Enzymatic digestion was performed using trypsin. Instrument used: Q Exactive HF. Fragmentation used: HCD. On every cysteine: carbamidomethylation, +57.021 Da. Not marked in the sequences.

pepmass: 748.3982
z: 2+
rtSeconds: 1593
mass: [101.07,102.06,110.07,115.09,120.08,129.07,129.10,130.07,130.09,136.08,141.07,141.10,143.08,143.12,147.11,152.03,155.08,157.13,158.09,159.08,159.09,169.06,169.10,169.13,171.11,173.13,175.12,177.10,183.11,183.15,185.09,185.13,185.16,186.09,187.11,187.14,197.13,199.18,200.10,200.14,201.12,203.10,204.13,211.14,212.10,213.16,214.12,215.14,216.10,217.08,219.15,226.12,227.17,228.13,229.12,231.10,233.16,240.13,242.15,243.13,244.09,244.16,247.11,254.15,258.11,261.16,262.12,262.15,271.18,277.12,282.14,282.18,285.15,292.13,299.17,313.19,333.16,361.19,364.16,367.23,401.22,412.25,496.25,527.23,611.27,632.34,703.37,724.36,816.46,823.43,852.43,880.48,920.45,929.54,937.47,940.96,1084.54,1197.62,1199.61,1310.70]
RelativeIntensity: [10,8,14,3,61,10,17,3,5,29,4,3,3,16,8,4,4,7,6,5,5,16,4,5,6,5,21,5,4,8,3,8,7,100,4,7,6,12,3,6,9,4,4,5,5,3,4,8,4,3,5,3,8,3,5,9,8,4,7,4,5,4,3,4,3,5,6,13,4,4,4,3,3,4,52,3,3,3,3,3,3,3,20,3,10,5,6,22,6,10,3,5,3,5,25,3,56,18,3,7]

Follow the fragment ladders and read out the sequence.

The precursor at m/z 748.3982, charge 2+, has a neutral mass of 1494.782 Da.

y ladder from the C-terminus, baseline water + proton = 19.018:
y1 175.12: +156.10 = R
y2 262.15: +87.03 = S
y4 496.25: +234.10 = tentatively A + Y, or F + S, or H + P, order unknown
y5 611.27: +115.02 = D
y6 724.36: +113.09 = L/I
y7 823.43: +99.07 = V
y8 937.47: +114.04 = N
y9 1084.54: +147.07 = F
y10 1197.62: +113.08 = L/I
y11 1310.70: +113.08 = L/I
Delta (MH+ - last y): 185.09 = tentatively A + N, or G + Q, order unknown

Here is the b series, read from the N-terminus and starting from a proton (1.007):
b2 186.09: +185.08 = tentatively A + N, or G + Q, order unknown
b3 299.17: +113.08 = L/I
b4 412.25: +113.08 = L/I

So far the sequence reads <185.08>LLFNVLD<234.10>SR, with masses in place of the unread parts. Mass does not tell L from I, so L stands for either.

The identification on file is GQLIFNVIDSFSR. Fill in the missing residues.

GQ weighs 185.080, for the gap of 185.08.
SF weighs 234.100, for the gap of 234.10.
Whole peptide: calculated 1494.783 Da, measured 1494.782.

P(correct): 99%
Ions assigned:
y(1) +R: 175.12
y(2) +S: 262.15
y(4) +SF: 496.25
y(5) +D: 611.27
y(6) +I: 724.36
y(7) +V: 823.43
y(8) +N: 937.47
y(9) +F: 1084.54
y(10) +I: 1197.62
y(11) +L: 1310.70
b(2) +GQ: 186.09
b(3) +L: 299.17
b(4) +I: 412.25
y(8)-NH3: 920.45
b(2)-NH3: 169.06
b(3)-NH3: 282.14
a(2): 158.09
a(3): 271.18
internal VI-CO: 185.16
internal LI-CO: 199.18
internal ID-CO: 201.12
internal VI: 213.16
internal NV: 214.12
internal LI: 227.17
internal ID: 229.12
internal IF-CO: 233.16
internal QL: 242.15
internal IF: 261.16
internal FN: 262.12
internal FNV: 361.19
imm. Q: 101.07
imm. F: 120.08